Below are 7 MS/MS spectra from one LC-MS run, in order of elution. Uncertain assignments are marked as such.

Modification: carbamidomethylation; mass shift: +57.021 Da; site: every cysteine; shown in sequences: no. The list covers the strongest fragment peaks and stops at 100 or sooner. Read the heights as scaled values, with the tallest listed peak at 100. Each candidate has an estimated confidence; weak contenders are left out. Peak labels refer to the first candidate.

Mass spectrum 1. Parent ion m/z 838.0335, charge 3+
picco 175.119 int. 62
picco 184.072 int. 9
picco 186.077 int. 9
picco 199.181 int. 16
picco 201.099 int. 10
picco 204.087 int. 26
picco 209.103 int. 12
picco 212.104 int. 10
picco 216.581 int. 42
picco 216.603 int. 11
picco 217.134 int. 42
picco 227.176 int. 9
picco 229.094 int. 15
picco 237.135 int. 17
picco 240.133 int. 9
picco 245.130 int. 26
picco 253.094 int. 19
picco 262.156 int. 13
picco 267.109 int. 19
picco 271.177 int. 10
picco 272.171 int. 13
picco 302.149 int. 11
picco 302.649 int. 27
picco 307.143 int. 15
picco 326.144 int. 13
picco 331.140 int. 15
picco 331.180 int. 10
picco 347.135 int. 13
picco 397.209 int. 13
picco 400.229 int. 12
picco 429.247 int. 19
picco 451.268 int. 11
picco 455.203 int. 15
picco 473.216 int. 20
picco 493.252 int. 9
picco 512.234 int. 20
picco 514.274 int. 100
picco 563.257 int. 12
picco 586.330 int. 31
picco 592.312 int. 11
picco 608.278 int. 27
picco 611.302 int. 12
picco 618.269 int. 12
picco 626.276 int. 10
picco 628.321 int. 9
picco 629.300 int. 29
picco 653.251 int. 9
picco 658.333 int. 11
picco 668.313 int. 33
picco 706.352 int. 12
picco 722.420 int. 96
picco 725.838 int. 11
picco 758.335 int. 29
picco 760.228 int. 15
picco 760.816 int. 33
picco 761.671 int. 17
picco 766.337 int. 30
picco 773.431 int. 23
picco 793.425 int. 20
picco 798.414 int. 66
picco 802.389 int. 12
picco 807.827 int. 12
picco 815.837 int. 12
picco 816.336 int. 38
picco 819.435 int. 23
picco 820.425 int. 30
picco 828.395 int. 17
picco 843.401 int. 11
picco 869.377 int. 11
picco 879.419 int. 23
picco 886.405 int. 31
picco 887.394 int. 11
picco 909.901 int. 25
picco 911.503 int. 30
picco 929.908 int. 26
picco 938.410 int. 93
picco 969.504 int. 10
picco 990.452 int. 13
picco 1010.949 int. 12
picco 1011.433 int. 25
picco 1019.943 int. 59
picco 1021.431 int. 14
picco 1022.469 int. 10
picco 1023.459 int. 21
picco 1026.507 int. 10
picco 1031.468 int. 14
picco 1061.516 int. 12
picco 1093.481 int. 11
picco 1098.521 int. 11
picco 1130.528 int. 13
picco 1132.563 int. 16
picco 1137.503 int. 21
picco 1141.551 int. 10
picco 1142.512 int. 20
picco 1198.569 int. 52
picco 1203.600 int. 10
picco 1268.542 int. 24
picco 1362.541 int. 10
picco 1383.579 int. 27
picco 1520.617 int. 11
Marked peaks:
175.12  y1
201.10  a4
212.10  internal GGP
229.09  b4
302.15  internal GPF
326.14  b5
400.23  y3
455.20  b6-H2O
473.22  b6
512.23  y9++
514.27  y5
618.27  b7-H2O
629.30  y6
758.34  y7
760.82  y13++
815.84  y14-H2O++
816.34  y14-NH3++
869.38  y8-NH3
886.41  y8
909.90  y16++
929.91  y17-NH3++
938.41  y17++
1011.43  y18-NH3++
1019.94  y18++
1023.46  y9
1093.48  y19++
1137.50  y10
1268.54  y11
1383.58  y12
1520.62  y13
Possible identities:
* GGGGPFYGGIQHDMNHQEN(deam)GGPQR picked at isotope +1, 0.65
Observed mass: 2511.079 Da (M+1 peak)

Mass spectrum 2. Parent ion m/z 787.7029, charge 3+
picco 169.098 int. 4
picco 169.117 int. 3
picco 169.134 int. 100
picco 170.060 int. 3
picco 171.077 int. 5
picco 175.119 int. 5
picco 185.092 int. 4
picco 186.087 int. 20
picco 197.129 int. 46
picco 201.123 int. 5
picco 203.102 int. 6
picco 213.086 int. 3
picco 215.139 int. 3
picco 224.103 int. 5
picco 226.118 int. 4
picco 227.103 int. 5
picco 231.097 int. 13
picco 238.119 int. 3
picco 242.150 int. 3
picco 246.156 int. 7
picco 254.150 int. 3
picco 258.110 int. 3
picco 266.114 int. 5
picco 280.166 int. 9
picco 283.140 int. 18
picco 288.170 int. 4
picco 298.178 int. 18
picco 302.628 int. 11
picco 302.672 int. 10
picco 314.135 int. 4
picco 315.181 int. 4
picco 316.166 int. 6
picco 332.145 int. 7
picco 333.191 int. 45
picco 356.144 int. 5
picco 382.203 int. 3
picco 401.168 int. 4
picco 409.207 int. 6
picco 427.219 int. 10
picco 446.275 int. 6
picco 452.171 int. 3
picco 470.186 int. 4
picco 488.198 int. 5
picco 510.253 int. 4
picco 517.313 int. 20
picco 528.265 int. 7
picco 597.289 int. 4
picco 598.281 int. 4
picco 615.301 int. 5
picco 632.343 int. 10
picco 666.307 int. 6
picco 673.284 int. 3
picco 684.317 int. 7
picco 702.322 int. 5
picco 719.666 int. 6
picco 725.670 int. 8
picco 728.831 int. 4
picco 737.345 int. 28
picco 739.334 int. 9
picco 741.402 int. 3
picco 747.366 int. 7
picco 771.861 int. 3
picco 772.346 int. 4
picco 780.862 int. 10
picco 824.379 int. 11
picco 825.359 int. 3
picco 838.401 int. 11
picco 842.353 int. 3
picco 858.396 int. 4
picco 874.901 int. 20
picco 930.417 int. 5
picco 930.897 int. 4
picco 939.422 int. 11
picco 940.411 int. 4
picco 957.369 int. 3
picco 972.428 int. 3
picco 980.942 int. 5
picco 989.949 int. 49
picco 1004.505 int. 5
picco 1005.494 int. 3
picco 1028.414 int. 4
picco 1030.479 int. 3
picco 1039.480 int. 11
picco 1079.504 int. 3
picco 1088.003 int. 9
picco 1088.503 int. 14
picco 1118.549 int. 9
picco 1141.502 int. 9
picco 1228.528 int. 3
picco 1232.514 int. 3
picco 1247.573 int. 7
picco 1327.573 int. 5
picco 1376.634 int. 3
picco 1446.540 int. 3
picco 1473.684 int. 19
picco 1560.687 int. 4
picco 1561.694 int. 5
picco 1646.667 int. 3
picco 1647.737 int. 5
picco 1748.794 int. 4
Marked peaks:
169.10  internal AP
169.13  internal PV-CO
185.09  internal SP
186.09  b2
197.13  internal PV
201.12  internal VT
203.10  internal TE-CO
213.09  internal TE-H2O
227.10  internal PE
231.10  internal TE
266.11  b3-NH3
280.17  internal PVT-H2O
283.14  b3
298.18  internal PVT
314.14  internal SPE
315.18  y2-H2O
316.17  y2-NH3
332.15  internal TET
333.19  y2
356.14  internal PEE
401.17  internal SSPE
427.22  internal PVTE
446.28  y3
470.19  internal PEEN
488.20  internal KEDD
517.31  y4
528.27  internal PVTET
598.28  internal PEENK
615.30  internal PVTETS
632.34  y5
725.67  y19+++
728.83  y12-NH3++
737.35  y12++
747.37  y6
771.86  y13-H2O++
772.35  y13-NH3++
780.86  y13++
824.38  y14++
858.40  y7-H2O
874.90  y15++
930.42  y16-H2O++
939.42  y16++
980.94  y17-H2O++
989.95  y17++
1004.51  y8
1030.48  y18-H2O++
1039.48  y18++
1079.50  y19-NH3++
1088.00  y19++
1088.50  y19++ 13C
1118.55  y9
1376.63  y11
1473.68  y12
1647.74  y14
1748.79  y15
Possible identities:
* NAPVTETSSPEENKEDDALWK picked at isotope +1, 0.99
Formula: C100H154N26O40
Matched intensity: 76%
Bonds covered: 16 of 20
Observed mass: 2360.087 Da (M+1 peak)

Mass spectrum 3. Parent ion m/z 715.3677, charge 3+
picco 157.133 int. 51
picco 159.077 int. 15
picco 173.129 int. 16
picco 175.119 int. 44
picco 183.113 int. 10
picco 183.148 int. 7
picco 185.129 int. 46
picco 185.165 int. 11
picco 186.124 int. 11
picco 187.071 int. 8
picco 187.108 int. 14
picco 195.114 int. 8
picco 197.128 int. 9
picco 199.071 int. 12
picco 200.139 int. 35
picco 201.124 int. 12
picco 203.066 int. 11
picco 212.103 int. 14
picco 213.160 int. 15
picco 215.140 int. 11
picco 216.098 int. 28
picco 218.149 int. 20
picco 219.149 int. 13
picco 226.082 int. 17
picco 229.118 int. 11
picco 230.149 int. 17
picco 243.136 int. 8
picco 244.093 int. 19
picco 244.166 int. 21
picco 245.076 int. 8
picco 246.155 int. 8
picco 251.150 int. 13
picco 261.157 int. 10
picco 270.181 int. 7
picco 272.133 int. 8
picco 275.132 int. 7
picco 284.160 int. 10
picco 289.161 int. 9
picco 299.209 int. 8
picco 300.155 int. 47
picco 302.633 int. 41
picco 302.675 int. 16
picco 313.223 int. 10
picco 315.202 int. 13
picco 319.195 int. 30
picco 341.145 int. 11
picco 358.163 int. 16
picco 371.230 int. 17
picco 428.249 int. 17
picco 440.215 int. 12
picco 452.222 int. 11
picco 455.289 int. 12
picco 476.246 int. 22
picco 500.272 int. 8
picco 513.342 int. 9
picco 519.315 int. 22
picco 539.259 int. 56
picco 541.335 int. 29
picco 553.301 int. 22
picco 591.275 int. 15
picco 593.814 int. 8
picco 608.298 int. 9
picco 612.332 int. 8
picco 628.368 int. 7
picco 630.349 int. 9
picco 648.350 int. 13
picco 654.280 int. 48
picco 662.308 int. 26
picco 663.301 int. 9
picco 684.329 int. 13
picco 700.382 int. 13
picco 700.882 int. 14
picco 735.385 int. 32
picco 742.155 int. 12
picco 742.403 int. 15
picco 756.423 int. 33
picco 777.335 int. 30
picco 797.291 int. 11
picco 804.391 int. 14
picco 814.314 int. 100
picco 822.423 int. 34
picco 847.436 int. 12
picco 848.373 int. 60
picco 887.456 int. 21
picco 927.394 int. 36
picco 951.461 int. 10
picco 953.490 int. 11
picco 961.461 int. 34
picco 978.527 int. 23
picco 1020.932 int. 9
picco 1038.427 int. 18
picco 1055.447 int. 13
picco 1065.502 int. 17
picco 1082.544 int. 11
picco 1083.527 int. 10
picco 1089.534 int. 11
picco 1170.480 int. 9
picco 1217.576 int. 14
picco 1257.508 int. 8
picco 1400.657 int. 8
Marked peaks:
157.13  a2
185.13  b2
195.11  y3++
261.16  y2
300.16  b3
341.15  internal NPE
440.22  internal PENV
476.25  y4
500.27  b5
553.30  internal PENVL
591.28  y5
628.37  b6
662.31  y6
742.40  b7
777.34  y7
822.42  b8-NH3
848.37  y8
961.46  y9
1065.50  b10-NH3
1082.54  b10
1400.66  y13
Possible identities:
* LADVTKNPENVLADADSQNK picked at isotope +2, 0.85
Formula: C89H148N26O35
Matched intensity: 27%
Bonds covered: 14 of 19
Observed mass: 2143.081 Da (M+2 peak)

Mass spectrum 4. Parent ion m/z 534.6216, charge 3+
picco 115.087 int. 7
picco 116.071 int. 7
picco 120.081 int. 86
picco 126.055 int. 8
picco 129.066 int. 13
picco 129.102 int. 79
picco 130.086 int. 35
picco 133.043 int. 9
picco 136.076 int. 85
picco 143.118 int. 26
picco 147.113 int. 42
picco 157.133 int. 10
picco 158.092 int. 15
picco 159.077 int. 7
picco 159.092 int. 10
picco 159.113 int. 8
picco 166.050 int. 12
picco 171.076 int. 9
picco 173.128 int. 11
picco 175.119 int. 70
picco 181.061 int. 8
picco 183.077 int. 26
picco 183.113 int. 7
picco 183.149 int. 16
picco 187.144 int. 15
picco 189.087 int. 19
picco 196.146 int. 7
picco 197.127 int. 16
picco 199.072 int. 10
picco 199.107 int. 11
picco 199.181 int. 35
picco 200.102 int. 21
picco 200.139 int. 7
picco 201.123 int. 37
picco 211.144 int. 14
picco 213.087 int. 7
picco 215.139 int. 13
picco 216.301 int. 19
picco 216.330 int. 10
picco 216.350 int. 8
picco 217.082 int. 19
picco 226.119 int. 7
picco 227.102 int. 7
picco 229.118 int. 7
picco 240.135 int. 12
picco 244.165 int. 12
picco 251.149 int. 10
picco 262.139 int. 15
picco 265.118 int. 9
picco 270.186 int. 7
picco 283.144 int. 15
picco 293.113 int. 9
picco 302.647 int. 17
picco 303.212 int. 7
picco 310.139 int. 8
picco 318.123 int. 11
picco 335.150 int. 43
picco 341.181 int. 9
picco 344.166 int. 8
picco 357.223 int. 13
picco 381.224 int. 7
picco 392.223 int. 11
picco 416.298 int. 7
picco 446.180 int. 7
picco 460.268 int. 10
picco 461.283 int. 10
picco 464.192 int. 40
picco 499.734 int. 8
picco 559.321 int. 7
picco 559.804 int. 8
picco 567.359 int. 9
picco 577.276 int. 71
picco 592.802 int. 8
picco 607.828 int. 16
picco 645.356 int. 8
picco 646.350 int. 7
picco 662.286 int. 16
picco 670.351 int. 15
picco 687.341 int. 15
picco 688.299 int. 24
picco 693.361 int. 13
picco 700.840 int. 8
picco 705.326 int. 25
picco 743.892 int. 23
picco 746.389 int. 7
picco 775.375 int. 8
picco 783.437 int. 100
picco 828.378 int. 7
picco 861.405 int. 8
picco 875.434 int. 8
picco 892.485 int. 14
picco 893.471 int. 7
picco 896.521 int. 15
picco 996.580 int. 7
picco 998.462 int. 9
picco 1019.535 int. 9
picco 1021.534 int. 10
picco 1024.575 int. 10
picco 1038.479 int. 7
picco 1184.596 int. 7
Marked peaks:
133.04  Imm-C(cam)
158.09  y1-NH3
173.13  a2
175.12  y1
183.11  b2-H2O
201.12  b2
318.12  y2-NH3
335.15  y2
344.17  y5-H2O++
357.22  b3
392.22  b7++
446.18  y3-H2O
464.19  y3
567.36  b5
577.28  y4
783.44  b7
896.52  b8
996.58  a9
1024.58  b9
Possible identities:
* LSRPLTDLQLECR picked at isotope +1, 0.99
Formula: C67H117N21O22S
Matched intensity: 29%
Bonds covered: 9 of 12
Observed mass: 1600.843 Da (M+1 peak)

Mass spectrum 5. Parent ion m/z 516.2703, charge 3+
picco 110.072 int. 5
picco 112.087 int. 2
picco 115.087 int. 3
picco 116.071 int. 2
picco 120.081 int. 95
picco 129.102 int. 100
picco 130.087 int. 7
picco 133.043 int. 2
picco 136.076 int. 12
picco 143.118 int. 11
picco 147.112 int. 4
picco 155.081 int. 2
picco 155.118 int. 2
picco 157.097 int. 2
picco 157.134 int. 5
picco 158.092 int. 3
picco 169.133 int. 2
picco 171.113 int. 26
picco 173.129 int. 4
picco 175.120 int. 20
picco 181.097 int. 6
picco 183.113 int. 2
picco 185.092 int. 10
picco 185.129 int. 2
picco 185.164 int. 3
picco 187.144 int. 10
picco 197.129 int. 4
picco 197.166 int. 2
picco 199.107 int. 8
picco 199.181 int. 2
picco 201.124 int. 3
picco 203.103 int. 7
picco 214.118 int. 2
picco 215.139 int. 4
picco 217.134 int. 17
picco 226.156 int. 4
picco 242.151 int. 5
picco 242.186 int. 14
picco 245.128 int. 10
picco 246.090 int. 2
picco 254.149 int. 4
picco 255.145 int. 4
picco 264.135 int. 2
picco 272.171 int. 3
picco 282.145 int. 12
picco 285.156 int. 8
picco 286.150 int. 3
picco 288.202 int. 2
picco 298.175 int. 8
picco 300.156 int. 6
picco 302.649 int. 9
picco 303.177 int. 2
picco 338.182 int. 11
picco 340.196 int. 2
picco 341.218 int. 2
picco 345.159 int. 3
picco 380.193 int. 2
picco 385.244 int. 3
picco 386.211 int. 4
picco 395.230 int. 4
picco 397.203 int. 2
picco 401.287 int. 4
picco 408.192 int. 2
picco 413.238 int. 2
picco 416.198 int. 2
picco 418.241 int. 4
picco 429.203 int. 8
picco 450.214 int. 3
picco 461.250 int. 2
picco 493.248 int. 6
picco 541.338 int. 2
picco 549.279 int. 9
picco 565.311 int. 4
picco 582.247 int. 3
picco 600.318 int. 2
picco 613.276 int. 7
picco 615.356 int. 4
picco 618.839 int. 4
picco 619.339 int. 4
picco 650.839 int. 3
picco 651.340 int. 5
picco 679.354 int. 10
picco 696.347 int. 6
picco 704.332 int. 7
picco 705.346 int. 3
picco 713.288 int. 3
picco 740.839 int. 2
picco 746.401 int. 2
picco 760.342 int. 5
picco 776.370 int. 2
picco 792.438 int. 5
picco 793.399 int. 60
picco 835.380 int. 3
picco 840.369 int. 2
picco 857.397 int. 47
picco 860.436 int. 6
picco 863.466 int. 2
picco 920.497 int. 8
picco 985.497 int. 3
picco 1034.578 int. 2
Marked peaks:
112.09  Imm-R-NH3
120.08  Imm-F
136.08  Imm-Y
158.09  y1-NH3
175.12  y1
217.13  a2
245.13  b2
282.15  internal PTT-H2O
286.15  y2-NH3
300.16  internal PTT
303.18  y2
397.20  y6-CH4SO++
408.19  internal PFY
413.24  internal PTTL
429.20  y6++
450.21  y3
461.25  y7-CH4SO++
493.25  y7++
541.34  internal PTTLK
549.28  y4-CH4SO
600.32  y9++
613.28  y4
618.84  y10-CH4SO++
619.34  y10-CH4SO++ 13C
650.84  y10++
651.34  y10++ 13C
696.35  y5-CH4SO
760.34  y5
793.40  y6-CH4SO
840.37  y6-NH3
857.40  y6
985.50  y7
1034.58  y8-CH4SO
Possible identities:
* FPTTLKPFYM(ox)QR picked at isotope +2, 0.99
Formula: C73H109N17O18S
Matched intensity: 47%
Bonds covered: 9 of 11
Observed mass: 1545.789 Da (M+2 peak)

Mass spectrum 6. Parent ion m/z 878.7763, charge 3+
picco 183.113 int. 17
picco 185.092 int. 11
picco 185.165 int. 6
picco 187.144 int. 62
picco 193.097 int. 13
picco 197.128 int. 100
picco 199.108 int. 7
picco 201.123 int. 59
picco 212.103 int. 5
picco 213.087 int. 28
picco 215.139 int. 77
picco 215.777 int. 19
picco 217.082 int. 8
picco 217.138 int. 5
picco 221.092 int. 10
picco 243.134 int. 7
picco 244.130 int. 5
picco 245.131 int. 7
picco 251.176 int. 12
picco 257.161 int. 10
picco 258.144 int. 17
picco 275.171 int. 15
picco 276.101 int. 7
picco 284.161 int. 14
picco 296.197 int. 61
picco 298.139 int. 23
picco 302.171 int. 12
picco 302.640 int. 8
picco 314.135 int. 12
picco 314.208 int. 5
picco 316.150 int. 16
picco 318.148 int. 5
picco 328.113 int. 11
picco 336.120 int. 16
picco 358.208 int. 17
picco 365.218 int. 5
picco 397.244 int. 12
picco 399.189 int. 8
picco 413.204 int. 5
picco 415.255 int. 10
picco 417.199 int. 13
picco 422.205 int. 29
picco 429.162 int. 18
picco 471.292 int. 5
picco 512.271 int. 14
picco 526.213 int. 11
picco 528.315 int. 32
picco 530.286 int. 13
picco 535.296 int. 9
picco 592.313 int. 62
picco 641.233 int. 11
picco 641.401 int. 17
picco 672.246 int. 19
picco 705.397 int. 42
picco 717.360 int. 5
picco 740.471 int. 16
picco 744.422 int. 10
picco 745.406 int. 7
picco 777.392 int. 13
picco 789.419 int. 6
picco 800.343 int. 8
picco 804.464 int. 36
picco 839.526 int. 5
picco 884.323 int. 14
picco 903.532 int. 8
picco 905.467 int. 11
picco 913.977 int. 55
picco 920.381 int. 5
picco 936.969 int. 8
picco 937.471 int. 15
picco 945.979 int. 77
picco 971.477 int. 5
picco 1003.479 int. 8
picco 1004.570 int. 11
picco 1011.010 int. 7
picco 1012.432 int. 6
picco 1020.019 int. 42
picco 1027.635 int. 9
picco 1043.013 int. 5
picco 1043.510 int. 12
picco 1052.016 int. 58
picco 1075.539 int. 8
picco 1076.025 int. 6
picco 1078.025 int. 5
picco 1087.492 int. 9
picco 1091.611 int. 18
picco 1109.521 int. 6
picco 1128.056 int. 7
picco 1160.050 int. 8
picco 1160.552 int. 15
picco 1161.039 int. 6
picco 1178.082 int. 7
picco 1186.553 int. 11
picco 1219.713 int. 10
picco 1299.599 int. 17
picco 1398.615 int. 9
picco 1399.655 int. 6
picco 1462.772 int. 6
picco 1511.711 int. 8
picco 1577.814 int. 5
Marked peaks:
183.11  internal TV-H2O
185.09  internal DP-CO
187.14  a2
197.13  b2-H2O
199.11  internal PT
201.12  internal TV
213.09  internal DP
215.14  b2
217.08  internal TD
244.13  internal DK
257.16  y2-H2O
258.14  y2-NH3
275.17  y2
276.10  internal M(ox)Q
284.16  internal TVT-H2O
296.20  b3-H2O
298.14  internal VTD-H2O
302.17  internal TVT
314.14  internal TDP
314.21  b3
316.15  internal VTD
318.15  internal GLM(ox)
328.11  internal DPD
358.21  y3-CH4SO
397.24  b4-H2O
413.20  internal VTDP
415.26  b4
417.20  internal TVTD
422.21  y3
429.16  internal TDPD
471.29  y4-CH4SO
512.27  b5-H2O
526.21  internal PDPTD
528.32  y5-CH4SO
530.29  b5
535.30  y4
592.31  y5
641.40  y6-CH4SO
672.25  internal PTDDQD
705.40  y6
740.47  y7-CH4SO
789.42  y14++
804.46  y7
903.53  y8
913.98  y17-CH4SO++
936.97  y17-H2O++
937.47  y17-NH3++
945.98  y17++
1003.48  y18++
1004.57  y9
1020.02  y19-CH4SO++
1043.01  y19-H2O++
1043.51  y19-NH3++
1052.02  y19++
1091.61  y10
1109.52  y20++
1128.06  y21-CH4SO++
1160.05  y21++
1160.55  y21++ 13C
1219.71  y11
1462.77  y13
1577.81  y14
Possible identities:
* ITVTDPDPTDDQDKSTVVIGLM(ox)QK picked at isotope +2, 0.99
Formula: C111H186N28O43S
Matched intensity: 80%
Bonds covered: 18 of 23
Observed mass: 2633.307 Da (M+2 peak)

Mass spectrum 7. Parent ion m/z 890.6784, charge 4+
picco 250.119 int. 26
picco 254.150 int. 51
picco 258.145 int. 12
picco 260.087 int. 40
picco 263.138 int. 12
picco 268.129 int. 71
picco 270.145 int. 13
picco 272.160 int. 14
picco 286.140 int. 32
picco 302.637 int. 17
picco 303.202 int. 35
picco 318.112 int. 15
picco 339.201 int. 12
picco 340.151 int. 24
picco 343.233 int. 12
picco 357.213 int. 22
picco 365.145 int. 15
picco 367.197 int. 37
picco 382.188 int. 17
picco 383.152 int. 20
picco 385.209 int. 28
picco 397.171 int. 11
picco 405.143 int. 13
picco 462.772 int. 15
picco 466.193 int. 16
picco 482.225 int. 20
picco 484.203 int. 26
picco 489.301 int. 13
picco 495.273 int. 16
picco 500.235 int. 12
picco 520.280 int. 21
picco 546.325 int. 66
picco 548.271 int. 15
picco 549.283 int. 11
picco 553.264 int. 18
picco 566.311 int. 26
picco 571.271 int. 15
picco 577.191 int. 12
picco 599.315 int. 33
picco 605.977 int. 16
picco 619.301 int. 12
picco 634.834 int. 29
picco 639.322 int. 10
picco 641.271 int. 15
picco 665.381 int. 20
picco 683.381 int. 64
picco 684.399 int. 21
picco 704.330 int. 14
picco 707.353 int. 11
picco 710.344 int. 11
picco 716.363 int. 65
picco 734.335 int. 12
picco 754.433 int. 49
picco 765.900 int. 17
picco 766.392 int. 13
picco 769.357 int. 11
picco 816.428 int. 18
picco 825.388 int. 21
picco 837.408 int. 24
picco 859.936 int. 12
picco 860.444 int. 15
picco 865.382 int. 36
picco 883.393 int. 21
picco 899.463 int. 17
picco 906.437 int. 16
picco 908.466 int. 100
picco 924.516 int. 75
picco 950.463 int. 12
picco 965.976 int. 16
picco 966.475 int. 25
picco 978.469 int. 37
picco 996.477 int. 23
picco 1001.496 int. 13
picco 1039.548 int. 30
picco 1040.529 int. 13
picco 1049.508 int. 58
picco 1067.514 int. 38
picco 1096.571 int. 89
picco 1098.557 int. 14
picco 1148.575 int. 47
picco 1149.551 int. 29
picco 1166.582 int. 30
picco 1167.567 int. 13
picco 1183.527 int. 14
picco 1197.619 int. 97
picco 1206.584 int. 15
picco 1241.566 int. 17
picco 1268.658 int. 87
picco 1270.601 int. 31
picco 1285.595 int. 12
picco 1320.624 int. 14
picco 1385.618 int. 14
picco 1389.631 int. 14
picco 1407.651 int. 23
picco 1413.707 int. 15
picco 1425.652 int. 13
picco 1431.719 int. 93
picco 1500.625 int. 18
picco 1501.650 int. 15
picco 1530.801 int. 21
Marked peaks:
260.09  internal DGS
263.14  internal VY
286.14  internal IDG
303.20  y3
318.11  internal MAD
340.15  b3-H2O
382.19  internal PFH
385.21  internal PSTV
397.17  b4-H2O
405.14  internal DSMA
462.77  y10++
484.20  b5-H2O
489.30  y5
495.27  internal PFHI
520.28  y11++
546.33  y6
548.27  internal PSTVY
566.31  internal PFHIA
599.32  y13++
605.98  y19+++
634.83  y14++
683.38  y7
704.33  b14-H2O++
707.35  y15-H2O++
716.36  y15++
765.90  y16++
816.43  y17++
859.94  y18++
860.44  y18++ 13C
865.38  b8-H2O
883.39  b8
899.46  y19-H2O++
908.47  y19++
924.52  y10
965.98  y20++
966.48  y20++ 13C
978.47  b9-H2O
996.48  b9
1001.50  y21++
1039.55  y11
1049.51  b10-H2O
1067.51  b10
1096.57  y12
1148.58  b11-H2O
1166.58  b11
1197.62  y13
1268.66  y14
1320.62  b13-H2O
1407.65  b14-H2O
1413.71  y15-H2O
1425.65  b14
1431.72  y15
1530.80  y16
Possible identities:
* EIDGSPFHIAVGDSMADPSTVYATGDGLAHGSVGVK picked at isotope +2, 0.99
Formula: C154H237N41O54S
Matched intensity: 66%
Bonds covered: 21 of 35
Observed mass: 3558.684 Da (M+2 peak)

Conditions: The sample was obtained from Echinococcus multilocularis. The digest was prepared with trypsin. Fragmentation was carried out by HCD.